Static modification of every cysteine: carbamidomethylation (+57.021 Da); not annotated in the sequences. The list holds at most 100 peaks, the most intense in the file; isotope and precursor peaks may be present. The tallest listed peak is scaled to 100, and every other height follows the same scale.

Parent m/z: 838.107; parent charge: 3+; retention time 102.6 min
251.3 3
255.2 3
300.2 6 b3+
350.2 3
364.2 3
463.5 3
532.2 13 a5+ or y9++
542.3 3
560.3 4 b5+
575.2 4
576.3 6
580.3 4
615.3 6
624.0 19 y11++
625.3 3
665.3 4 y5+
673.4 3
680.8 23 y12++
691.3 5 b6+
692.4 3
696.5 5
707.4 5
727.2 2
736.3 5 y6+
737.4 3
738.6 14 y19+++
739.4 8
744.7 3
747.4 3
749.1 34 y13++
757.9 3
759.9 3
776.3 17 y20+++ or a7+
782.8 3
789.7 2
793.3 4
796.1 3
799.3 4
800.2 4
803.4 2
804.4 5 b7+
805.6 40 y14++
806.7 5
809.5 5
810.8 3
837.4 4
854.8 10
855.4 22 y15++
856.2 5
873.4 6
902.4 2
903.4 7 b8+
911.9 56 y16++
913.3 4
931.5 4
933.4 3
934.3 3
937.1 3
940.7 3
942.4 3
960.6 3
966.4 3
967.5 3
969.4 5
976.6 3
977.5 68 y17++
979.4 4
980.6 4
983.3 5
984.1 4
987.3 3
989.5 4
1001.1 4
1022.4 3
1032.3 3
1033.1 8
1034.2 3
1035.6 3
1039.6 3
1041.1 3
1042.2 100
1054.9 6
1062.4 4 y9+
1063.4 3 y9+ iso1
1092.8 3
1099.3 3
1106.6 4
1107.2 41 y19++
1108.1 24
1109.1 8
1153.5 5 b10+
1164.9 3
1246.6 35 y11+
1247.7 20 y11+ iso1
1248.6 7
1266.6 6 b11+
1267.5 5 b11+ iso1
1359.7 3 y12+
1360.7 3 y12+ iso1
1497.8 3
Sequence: DALMEMIVLHLPSPKTAQQYRA (0.99)
Modified residues: none; Theoretical neutral mass: 2511.2978 Da; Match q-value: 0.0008; Protein: Elongation factor 2 (eft201, O14460); Peptide ends: one end was not made by the enzyme; Stretches of unproven order: D1-L3, M4-E5, P12-S13, P14-T16, Q18-A22

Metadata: Sample origin: Schizosaccharomyces pombe OY26. enzyme=Asp-N. Precursors were fragmented using CID; instrument: LTQ Orbitrap Elite. Fragment tolerance: 0.5 m/z.